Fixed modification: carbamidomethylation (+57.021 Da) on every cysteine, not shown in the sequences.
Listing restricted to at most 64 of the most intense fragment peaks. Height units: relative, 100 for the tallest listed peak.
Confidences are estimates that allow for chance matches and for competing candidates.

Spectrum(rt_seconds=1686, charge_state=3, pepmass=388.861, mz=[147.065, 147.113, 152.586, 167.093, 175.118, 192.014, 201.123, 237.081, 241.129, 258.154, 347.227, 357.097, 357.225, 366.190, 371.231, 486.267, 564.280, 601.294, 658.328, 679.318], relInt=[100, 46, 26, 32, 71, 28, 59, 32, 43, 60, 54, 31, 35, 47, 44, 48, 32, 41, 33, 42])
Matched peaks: 147.113: y1 +K, 347.227: y3 +SI, 564.280: y5 +GC, 679.318: y6 +D, 258.154: b2 +TR, 357.225: b3 +V, 486.267: b4 +E, 601.294: b5 +D, 241.129: b2-NH3, 201.123: int(SI)
Putative IDs:
#1 TRVEDGCSIK [confident, 99%]
Modifications: only the fixed ones
Monoisotopic mass: 1163.5605 Da
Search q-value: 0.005
Observed mass: 1163.561 Da

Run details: Species: Arabidopsis thaliana. Cleavage enzyme: trypsin.